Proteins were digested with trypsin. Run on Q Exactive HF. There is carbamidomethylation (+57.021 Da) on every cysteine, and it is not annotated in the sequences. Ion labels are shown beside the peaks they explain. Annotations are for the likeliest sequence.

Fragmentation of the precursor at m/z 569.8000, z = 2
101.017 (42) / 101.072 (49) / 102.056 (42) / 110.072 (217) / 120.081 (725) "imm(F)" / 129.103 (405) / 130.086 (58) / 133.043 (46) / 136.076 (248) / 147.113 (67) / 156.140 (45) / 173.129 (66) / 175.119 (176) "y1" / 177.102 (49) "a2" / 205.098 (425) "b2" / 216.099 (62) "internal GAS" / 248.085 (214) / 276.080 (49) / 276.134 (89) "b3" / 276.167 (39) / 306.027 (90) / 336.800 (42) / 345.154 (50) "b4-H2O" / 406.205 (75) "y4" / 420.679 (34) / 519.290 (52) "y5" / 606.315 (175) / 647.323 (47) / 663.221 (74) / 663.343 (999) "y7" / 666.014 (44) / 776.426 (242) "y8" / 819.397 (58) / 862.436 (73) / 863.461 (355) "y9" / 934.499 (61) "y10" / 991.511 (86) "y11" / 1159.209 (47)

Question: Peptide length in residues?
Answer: The peptide is 12 residues long.

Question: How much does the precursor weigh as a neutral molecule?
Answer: First m/z − 1.00728, then × 2: 1137.585 Da.

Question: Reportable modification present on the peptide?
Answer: No, none to report.

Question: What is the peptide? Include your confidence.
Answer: FGASLGSLSSGR (90%)

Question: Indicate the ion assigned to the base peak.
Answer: Identity of m/z 663.343: y7 - the last 7 residues (GSLSSGR), charge 1+.

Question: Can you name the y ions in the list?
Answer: y1, y4, y5, y7, y8, y9, y10 and y11.

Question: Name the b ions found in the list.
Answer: b2 and b3.

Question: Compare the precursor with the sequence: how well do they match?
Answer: Compared with the calculated m/z (569.7962), the error amounts to +6.7 ppm.